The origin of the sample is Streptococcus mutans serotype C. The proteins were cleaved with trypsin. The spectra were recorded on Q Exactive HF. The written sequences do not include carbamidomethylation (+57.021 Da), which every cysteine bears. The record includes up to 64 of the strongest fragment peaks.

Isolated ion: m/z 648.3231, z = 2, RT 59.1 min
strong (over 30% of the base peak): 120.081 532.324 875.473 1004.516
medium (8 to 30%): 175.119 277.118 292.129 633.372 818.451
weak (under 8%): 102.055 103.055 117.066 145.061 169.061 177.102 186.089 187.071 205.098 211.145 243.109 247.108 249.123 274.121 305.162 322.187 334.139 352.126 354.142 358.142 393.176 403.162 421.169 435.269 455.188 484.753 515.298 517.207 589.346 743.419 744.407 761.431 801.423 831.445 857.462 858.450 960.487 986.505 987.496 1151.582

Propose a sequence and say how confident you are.
SGFEGGQTPLFR [high, 99%]

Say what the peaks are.
102.055 imm(E), 117.066 a2, 120.081 imm(F), 145.061 b2, 169.061 int EG-18, 175.119 y1, 177.102 int GF-28, 186.089 int GQ, 187.071 int EG, 205.098 int GF, 211.145 int PL, 243.109 int GGQ, 249.123 int FE-28, 274.121 b3-18, 277.118 int FE, 292.129 b3, 305.162 y2-17, 322.187 y2, 334.139 int GFE, 393.176 a4, 403.162 b4-18, 421.169 b4, 435.269 y3, 515.298 y4-17, 517.207 b6-18, 532.324 y4, 633.372 y5, 743.419 y6-18, 744.407 y6-17, 761.431 y6, 801.423 y7-17, 818.451 y7, 857.462 y8-18, 858.450 y8-17, 875.473 y8, 986.505 y9-18, 987.496 y9-17, 1004.516 y9, 1151.582 y10

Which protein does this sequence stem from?
Large ribosomal subunit protein uL15 (rplO, Q8DS31), residues 48 to 59.

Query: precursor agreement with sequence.
The deviation from the calculated m/z of 648.3226 is +0.8 ppm.

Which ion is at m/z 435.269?
The ion y3 accounts for m/z 435.269: the last 3 residues (LFR), charge 1+.

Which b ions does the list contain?
b2, b3 and b4.